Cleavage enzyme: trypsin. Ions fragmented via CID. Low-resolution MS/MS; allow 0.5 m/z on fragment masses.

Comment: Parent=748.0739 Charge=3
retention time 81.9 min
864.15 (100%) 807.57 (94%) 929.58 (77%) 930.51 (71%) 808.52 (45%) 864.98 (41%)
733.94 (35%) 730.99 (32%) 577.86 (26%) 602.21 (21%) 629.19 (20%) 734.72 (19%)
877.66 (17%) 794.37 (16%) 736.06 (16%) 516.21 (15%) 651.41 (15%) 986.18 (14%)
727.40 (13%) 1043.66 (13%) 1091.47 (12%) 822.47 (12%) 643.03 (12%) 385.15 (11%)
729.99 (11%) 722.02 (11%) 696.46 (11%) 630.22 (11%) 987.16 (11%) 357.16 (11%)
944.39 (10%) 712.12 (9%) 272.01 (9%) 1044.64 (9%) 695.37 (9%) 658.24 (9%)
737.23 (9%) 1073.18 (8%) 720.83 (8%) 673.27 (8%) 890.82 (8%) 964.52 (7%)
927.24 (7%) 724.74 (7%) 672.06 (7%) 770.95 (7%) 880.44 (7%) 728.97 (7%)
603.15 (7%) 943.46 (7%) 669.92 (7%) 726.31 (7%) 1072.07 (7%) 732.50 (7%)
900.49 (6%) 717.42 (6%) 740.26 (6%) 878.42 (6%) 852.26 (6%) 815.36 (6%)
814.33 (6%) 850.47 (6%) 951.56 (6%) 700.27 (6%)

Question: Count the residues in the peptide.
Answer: It has 20 residues.

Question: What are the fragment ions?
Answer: 272.01 is b(3) | 357.16 is a(4) | 385.15 is b(4) | 516.21 is y(5) or b(5) | 577.86 is y(10)^2 | 629.19 is b(6) | 630.22 is b(6)+i | 717.42 is b(13)-H2O^2 | 726.31 is b(13)^2 | 733.94 is y(13)^2 | 807.57 is y(14)^2 | 864.15 is y(15)^2 or b(15)^2 | 929.58 is y(16)^2 | 986.18 is y(17)^2 | 1043.66 is y(18)^2 | 1072.07 is y(19)^2

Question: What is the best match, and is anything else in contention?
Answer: VGDIMIFPQSLLHFQVNVGK
P(correct): 0.99
Close rivals: n/a

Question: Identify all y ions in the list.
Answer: y10, y13, y14, y16, y17, y18 and y19.

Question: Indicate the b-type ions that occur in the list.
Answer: b3, b4, b6 and b13.

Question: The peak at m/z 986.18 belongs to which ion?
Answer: Ion: y(17)^2. m/z: 986.18. Corresponds to the last 17 residues (IMIFPQSLLHFQVNVGK), charge 2+.

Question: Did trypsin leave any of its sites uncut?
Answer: No missed sites.